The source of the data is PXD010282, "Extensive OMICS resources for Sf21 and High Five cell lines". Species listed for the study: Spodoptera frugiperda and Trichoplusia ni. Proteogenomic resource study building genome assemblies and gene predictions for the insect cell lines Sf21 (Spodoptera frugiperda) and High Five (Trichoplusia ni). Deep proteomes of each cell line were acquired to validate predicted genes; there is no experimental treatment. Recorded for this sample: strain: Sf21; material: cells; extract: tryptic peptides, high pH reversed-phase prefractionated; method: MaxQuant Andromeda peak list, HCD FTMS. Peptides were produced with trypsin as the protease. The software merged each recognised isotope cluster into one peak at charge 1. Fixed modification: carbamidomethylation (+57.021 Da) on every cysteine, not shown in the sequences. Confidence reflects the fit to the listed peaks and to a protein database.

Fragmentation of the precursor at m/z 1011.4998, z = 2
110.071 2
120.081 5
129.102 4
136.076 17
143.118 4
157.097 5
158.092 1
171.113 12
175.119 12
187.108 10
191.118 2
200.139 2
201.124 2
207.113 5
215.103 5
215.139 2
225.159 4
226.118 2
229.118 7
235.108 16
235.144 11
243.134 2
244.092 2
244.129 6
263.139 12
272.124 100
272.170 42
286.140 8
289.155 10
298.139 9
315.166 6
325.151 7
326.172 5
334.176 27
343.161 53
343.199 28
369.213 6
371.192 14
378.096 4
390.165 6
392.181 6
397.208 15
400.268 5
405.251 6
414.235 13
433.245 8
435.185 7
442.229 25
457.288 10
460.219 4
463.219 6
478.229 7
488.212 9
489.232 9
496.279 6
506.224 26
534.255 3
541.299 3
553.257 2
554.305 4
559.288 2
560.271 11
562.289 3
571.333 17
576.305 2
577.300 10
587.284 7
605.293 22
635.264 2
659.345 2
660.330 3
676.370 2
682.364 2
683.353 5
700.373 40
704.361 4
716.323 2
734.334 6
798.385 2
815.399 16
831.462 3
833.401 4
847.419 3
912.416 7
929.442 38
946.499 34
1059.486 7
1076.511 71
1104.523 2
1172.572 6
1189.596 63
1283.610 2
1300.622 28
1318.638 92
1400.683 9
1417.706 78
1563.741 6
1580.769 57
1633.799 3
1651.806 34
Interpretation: VGDVAYVELFNDENGKPR
Probability: 0.99
Elemental formula: C89H136N24O30
Calculated mass: 2020.9854 Da
Backbone bonds with an ion: 16 of 17
Neutral mass: 2020.985 Da
Residues the ladder does not order: V1-G2
Peak annotations: 272.124: b3+, 1318.638: y11+, 1417.706: y12+, 1076.511: y9+, 1189.596: y10+, 1580.769: y13+, 343.161: GDVA internal, 272.170: y2+, 700.373: y6+, 929.442: y8+, 1651.806: y14+, 343.199: a4+, 1300.622: y11-H2O+, 334.176: VAY internal, 442.229: b5+, 605.293: b6+, 136.076: immonium Y, 571.333: y5+, 235.108: AY internal, 815.399: y7+, 371.192: b4+, 414.235: a5+, 263.139: YV internal, 171.113: VA internal, 175.119: y1+, 235.144: YV-CO internal, 577.300: a6+, 187.108: DV-CO internal, 457.288: y4+, 1400.683: y12-NH3+, 286.140: DVA internal, 433.245: VAYV internal, 912.416: y8-NH3+, 587.284: b6-H2O+, 1059.486: y9-NH3+, 229.118: VE internal, 1563.741: y13-NH3+, 392.181: YVE internal, 463.219: AYVE internal, 244.129: a3+, 1172.572: y10-NH3+, 120.081: immonium F, 207.113: AY-CO internal, 215.103: DV internal, 683.353: y6-NH3+, 400.268: y3+, 157.097: b2+, 554.305: y5-NH3+, 143.118: VA-CO internal, 129.102: a2+, 704.361: b7+, 833.401: b8+, 1633.799: y14-H2O+, 682.364: y6-H2O+, 201.124: VE-CO internal, 676.370: a7+, 244.092: EN internal, 243.134: EL internal, 215.139: EL-CO internal, 158.092: y1-NH3+